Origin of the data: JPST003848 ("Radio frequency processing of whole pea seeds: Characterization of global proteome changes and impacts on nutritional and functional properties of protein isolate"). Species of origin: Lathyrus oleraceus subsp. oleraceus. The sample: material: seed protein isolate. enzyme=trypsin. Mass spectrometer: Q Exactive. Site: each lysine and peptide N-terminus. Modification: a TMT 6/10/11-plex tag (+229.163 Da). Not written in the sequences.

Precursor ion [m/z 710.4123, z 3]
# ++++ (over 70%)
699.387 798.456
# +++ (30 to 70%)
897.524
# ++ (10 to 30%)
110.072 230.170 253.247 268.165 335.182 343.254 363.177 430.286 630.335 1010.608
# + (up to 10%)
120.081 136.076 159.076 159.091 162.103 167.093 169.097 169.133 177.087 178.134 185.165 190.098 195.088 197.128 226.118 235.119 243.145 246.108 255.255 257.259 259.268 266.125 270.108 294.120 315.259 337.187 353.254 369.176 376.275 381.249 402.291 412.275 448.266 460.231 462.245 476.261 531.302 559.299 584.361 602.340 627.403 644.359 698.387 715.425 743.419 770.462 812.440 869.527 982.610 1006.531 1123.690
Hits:
- LSPGDVVIIPAGHPVAISAS (prob. 99%)
PTMs: only the fixed ones | Error: +2.6 ppm | Share of listed intensity explained: 75% | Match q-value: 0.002 | Precursor neutral mass: 2128.215 Da
Labelled peaks: 110.072 -> H immonium, 159.076 -> y2-H2O, 167.093 -> internal-GH-CO, 169.097 -> internal-PA, 169.133 -> internal-PV-CO, 177.087 -> y2, 195.088 -> internal-GH, 197.128 -> internal-PV, 226.118 -> internal-PAG, 230.170 -> tag ion, 235.119 -> internal-HP, 246.108 -> y3-H2O, 266.125 -> internal-AGH, 268.165 -> internal-PVA, 270.108 -> internal-PGD, 315.259 -> a1, 343.254 -> b1, 363.177 -> internal-PAGH, 369.176 -> internal-PGDV, 381.249 -> internal-PVAI, 402.291 -> a2, 412.275 -> b2-H2O, 430.286 -> b2, 460.231 -> internal-PAGHP, 559.299 -> internal-PAGHPV, 584.361 -> b4, 644.359 -> y7, 699.387 -> b5, 770.462 -> a6, 798.456 -> b6, 869.527 -> a7, 897.524 -> b7, 982.610 -> a8, 1006.531 -> y11, 1010.608 -> b8, 1123.690 -> b9